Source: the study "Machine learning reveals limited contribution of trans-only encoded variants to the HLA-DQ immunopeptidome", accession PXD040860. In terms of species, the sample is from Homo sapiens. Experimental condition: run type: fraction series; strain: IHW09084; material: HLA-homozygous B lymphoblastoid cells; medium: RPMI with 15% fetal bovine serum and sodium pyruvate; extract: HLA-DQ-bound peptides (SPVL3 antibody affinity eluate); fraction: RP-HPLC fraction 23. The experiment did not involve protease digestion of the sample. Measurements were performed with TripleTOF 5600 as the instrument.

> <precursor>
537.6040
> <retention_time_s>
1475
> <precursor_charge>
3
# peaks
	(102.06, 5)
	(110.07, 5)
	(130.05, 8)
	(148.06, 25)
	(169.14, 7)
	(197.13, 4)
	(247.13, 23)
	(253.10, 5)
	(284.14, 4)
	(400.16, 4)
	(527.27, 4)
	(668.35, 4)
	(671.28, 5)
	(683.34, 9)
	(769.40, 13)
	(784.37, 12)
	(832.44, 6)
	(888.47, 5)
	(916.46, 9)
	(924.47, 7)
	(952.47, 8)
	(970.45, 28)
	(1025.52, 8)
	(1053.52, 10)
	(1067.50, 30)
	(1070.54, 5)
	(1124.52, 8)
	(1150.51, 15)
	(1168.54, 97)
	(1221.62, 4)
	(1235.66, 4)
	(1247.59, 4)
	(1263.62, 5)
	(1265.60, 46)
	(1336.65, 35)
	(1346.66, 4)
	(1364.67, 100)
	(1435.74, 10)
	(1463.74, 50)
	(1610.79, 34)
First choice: TPWLRDFHDPVVE
Certainty: almost certain
PTMs: none | Elemental formula: C75H107N19O21 | Theoretical neutral mass: 1609.7889 Da | Error: +0.8 ppm | Intensity explained: 62% | Taxon: Homo sapiens | Neutral mass: 1609.790 Da | Order not shown by the fragments: T1-D6
Peak labels: 247.13 is y2, 400.16 is internal DFH, 527.27 is b8^2+, 668.35 is internal PWLRD, 769.40 is b6, 888.47 is a7, 916.46 is b7, 1053.52 is b8, 1168.54 is b9, 1247.59 is b10-H2O, 1265.60 is b10, 1346.66 is b11-H2O, 1364.67 is b11, 1435.74 is a12, 1463.74 is b12, 1610.79 is parent